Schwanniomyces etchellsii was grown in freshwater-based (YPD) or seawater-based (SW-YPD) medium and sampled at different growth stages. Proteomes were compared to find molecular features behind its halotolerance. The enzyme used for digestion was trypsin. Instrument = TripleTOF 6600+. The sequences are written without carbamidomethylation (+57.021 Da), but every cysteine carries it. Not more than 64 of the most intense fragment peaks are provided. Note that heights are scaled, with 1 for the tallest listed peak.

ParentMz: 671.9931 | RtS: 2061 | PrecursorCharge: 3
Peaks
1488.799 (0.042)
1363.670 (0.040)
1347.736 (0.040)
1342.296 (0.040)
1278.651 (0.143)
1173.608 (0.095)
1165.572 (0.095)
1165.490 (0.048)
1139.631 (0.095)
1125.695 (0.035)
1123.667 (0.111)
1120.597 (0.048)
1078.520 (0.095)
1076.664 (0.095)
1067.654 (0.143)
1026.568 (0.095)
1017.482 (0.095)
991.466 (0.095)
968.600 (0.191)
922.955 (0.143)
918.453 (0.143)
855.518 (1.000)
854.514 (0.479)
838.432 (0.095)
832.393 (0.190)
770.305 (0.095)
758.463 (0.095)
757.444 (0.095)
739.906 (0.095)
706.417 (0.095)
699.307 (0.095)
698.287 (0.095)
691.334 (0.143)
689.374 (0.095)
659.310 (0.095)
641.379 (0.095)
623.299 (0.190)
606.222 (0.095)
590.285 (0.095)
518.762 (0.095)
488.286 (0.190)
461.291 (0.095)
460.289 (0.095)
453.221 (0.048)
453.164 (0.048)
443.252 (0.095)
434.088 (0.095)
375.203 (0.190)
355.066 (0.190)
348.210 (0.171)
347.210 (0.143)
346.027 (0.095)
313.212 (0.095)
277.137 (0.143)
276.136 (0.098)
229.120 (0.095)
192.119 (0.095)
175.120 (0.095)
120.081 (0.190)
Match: FPTFNELSVFQNHFMR
How sure: probable
Modifications: none
Error: +0.4 ppm
Share of listed intensity explained: 15%
Cleavages seen: 7 of 15
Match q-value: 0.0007
Observed mass: 2012.957 Da
Residues the ladder does not order: F1-E6, V9-F10, Q11-N12, F14-M15
Peak annotations: 120.08 = imm. F | 175.12 = y1 | 453.22 = y3 | 590.29 = y4 | 832.39 = y6 | 918.45 = b8-18 | 1078.52 = y8 | 1165.57 = y9 | 1278.65 = y10
Likely co-fragmented peptide: AFGVLPQLILDR/2 at m/z 671.40, with 276.14 = b3 | 375.20 = b4 | 488.29 = b5 | 854.51 = y7